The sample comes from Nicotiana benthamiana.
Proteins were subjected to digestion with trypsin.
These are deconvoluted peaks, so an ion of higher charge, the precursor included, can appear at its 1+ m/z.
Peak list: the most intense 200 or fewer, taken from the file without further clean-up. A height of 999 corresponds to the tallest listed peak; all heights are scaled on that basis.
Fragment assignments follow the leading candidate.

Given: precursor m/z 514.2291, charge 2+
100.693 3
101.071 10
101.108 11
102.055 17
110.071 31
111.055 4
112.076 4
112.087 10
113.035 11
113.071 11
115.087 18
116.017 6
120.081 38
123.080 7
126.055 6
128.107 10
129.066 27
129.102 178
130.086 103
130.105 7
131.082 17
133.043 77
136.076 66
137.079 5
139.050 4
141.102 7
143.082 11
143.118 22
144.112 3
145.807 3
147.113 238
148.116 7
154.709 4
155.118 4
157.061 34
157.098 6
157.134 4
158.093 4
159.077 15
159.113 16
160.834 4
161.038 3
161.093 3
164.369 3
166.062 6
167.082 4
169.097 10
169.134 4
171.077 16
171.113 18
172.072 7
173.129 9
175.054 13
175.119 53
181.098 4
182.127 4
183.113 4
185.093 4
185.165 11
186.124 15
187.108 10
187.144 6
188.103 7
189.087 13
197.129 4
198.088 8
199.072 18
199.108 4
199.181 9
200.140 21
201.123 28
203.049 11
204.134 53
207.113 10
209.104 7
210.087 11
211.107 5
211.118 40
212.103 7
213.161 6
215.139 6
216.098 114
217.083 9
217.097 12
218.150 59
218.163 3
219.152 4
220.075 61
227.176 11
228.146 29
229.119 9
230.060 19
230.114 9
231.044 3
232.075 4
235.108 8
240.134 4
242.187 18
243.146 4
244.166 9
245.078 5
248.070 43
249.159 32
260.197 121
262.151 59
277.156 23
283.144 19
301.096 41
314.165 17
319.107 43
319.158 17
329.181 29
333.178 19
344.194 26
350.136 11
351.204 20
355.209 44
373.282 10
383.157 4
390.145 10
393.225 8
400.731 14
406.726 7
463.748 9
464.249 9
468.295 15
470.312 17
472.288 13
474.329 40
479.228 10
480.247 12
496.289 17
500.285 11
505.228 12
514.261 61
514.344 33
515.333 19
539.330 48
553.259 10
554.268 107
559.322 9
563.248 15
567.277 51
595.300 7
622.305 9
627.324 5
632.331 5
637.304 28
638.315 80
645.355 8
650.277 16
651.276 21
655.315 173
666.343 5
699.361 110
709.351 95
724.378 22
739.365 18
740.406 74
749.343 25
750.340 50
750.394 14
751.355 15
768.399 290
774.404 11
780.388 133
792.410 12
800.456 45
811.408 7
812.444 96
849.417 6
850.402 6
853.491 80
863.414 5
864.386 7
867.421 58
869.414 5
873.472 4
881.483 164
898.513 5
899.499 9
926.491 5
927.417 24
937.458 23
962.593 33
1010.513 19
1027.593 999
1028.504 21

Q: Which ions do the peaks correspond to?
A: {"147.113": "y1 +K", "218.150": "y2 +A", "333.178": "y3 +D", "480.247": "y4 +F", "567.277": "y5 +S", "638.315": "y6 +A", "709.351": "y7 +A", "780.388": "y8 +A", "867.421": "y9 +S", "248.070": "b2 +C[Carbamidomethyl]S", "319.107": "b3 +A", "390.145": "b4 +A", "129.102": "y1-H2O", "130.086": "y1-NH3", "200.140": "y2-H2O", "201.123": "y2-NH3", "849.417": "y9-H2O", "850.402": "y9-NH3", "230.060": "b2-H2O", "301.096": "b3-H2O", "133.043": "a1", "220.075": "a2", "505.228": "parent-H2O^2", "212.103": "internal SAA-H2O", "230.114": "internal SAA", "350.136": "internal SFD", "101.108": "imm(K)", "120.081": "imm(F)", "130.105": "y1-H2O iso1", "148.116": "y1 iso1", "219.152": "y2 iso1"}

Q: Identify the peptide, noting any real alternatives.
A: C[Carbamidomethyl]SAAASFDAK (99%)